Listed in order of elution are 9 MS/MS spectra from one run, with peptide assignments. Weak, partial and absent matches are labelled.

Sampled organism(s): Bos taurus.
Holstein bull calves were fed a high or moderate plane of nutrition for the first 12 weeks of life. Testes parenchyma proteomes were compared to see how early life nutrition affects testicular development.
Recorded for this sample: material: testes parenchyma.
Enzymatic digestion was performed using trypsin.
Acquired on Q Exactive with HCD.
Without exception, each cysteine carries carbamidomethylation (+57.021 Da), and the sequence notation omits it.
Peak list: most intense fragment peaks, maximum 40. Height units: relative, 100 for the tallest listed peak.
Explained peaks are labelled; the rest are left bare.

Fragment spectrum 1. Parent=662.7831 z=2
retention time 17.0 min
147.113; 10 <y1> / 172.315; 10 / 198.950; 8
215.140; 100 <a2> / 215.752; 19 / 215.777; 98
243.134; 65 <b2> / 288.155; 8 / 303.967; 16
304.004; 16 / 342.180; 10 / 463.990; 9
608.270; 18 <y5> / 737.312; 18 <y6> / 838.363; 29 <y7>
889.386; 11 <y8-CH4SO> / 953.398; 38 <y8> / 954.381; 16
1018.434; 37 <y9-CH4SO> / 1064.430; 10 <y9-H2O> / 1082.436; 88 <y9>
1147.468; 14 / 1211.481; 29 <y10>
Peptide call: IEEDTENM(+15.99)AEK
Assignment confidence: high, 99%
Mods: oxidation on M8; Calculated mass: 1323.5500 Da; Species: Bos taurus

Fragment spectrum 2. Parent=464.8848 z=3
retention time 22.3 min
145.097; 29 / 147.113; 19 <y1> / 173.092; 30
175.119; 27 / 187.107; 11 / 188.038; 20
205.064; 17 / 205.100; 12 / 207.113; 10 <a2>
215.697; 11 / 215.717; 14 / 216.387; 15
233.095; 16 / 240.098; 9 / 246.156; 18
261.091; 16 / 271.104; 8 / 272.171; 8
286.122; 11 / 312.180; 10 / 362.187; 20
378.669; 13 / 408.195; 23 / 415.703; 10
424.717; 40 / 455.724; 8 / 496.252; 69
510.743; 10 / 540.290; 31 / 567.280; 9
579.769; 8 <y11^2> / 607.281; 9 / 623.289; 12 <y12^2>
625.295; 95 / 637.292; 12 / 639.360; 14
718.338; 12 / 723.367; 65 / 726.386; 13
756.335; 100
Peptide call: FSDATGHTSDLNK
Assignment confidence: fairly high, 90%
Mods: none; Calculated mass: 1391.6317 Da

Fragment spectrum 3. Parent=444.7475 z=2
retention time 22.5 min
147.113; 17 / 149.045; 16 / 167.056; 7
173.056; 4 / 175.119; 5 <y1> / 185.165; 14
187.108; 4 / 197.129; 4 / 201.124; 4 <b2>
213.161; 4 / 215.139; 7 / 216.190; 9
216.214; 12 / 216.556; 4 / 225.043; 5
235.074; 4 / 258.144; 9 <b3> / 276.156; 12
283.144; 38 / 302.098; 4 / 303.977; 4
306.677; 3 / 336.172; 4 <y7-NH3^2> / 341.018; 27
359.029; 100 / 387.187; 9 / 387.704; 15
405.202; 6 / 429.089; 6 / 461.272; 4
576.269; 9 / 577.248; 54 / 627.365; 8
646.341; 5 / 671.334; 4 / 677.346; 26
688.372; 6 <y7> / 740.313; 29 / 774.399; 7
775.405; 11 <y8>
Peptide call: LSGQLSGAR
Assignment confidence: medium, 70%
Runners-up: IQAELGEK picked at isotope +1 [very low, 5%]
The evidence is split between these peptides.

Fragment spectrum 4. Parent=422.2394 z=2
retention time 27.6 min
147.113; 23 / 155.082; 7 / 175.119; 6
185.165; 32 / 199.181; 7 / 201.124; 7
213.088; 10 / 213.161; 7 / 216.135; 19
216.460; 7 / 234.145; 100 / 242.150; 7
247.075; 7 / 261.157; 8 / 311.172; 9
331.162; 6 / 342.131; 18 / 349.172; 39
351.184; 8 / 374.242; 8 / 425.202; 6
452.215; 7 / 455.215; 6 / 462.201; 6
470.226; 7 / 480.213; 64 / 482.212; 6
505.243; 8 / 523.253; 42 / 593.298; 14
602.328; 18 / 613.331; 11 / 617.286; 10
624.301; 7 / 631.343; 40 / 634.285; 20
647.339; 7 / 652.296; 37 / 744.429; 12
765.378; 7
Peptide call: none found

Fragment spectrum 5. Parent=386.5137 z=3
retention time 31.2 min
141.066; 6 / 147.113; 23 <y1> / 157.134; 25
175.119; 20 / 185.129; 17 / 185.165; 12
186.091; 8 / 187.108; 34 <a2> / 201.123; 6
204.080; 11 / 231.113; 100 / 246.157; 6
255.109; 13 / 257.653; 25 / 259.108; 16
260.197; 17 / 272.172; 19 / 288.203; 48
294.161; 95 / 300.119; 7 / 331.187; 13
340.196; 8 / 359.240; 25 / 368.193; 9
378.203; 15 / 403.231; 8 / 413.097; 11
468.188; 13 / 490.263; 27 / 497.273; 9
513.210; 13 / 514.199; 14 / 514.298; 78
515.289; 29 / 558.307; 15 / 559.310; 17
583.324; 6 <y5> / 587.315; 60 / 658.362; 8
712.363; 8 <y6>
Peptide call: DVCAELDAHK
Assignment confidence: fairly high, 90%
Mods: only the fixed ones; Calculated mass: 1156.5183 Da; Species: Bos taurus

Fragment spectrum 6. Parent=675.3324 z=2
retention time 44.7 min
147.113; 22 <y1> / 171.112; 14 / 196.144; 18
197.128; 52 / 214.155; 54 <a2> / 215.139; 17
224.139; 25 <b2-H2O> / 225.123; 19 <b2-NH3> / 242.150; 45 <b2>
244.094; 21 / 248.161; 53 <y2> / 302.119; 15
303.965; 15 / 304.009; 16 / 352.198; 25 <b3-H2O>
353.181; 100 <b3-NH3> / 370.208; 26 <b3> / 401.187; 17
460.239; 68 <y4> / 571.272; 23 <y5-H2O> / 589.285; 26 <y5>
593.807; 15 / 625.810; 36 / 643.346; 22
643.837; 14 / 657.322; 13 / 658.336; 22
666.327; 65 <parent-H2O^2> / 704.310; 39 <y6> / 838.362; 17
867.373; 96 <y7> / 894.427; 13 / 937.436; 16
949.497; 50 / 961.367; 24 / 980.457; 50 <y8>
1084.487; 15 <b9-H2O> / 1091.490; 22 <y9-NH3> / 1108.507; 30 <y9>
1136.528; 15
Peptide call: QLQIYDEPDTK
Assignment confidence: high, 99%
Mods: none; Calculated mass: 1348.6511 Da; Species: Bos taurus

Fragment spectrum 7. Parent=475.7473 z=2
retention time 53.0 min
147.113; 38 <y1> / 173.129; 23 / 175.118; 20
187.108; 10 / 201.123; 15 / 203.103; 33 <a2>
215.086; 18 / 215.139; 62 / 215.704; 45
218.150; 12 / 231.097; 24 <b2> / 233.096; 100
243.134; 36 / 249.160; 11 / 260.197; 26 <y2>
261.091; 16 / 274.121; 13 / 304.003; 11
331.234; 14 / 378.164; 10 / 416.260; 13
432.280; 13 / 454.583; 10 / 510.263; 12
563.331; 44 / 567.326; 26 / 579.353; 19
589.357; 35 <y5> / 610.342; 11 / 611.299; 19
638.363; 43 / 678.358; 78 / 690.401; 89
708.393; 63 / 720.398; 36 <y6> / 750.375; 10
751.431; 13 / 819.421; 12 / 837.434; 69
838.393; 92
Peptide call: TEMTLDLK
Assignment confidence: high, 99%
Mods: none; Calculated mass: 949.4790 Da; Species: Bos taurus
Likely interfering peptide: IEEFTLAK, charge 2, m/z 475.76; its peaks: 218.150 [y2]; 243.134 [b2]; 331.234 [y3]; 432.280 [y4]; 579.353 [y5]; 708.393 [y6]; 837.434 [y7]

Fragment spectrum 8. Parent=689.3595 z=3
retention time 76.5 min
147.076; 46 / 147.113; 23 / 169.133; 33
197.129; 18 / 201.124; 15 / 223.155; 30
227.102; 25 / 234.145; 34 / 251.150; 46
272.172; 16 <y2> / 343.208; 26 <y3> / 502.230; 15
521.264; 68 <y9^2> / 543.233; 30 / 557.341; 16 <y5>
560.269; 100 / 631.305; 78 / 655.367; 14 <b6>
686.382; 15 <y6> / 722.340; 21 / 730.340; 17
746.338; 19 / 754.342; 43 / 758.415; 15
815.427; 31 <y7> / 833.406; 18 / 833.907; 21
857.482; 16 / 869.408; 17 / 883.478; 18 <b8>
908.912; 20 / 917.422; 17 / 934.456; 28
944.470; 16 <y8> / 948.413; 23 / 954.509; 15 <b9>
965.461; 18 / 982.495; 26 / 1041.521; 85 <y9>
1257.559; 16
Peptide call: LLEEAVVEAAPEEETLAPR
Assignment confidence: high, 99%
Mods: none; Calculated mass: 2065.0579 Da; Species: Bos taurus

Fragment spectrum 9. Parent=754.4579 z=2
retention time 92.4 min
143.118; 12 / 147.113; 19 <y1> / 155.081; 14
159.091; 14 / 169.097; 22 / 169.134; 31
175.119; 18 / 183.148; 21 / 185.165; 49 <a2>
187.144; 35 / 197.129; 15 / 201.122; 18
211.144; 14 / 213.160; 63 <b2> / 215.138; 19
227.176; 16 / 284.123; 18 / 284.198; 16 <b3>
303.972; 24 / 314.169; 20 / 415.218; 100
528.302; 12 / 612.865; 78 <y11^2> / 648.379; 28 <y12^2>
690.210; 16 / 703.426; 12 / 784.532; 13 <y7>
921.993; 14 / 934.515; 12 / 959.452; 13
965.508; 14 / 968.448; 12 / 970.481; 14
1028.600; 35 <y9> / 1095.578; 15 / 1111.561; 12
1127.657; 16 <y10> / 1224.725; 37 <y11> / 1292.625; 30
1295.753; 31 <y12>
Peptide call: VIAPVDEAQLIVLK
Assignment confidence: fairly high, 90%
Mods: none; Calculated mass: 1506.9021 Da; Species: Bos taurus